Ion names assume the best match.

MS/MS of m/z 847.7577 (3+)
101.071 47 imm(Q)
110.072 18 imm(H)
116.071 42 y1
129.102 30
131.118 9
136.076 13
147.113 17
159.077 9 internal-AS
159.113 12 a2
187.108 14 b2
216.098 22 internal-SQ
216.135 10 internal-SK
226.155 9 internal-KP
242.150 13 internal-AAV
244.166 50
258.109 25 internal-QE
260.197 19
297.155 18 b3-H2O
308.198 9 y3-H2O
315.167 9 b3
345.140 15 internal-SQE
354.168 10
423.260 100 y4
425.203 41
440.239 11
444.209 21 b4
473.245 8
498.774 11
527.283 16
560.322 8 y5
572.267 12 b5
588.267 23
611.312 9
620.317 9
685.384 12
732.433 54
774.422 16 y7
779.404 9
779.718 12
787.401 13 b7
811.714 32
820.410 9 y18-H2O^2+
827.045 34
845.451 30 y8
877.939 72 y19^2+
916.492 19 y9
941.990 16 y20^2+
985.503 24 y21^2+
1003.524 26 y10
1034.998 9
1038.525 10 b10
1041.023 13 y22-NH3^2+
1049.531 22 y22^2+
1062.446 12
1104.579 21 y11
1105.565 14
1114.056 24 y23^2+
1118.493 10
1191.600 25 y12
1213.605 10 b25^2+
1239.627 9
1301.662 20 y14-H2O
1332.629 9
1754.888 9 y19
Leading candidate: VSQEQSKPPGPSGASTSAAVDHPPLP
How sure: confident, 99%
Mods: none
Calculated mass: 2540.2507 Da
Matched intensity: 62%
Bond coverage: 16 of 25
Protein: Myeloid cell nuclear differentiation antigen (MNDA, P41218)
Position in protein: 151-176
Order not fixed by the main ion series: V1-S2, P8-G10, P11-A14, V20-D21, P23-L25

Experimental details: The material is from Homo sapiens. Sample details: material: saliva; clinical group: healthy; fraction: 8. Frag. method: HCD.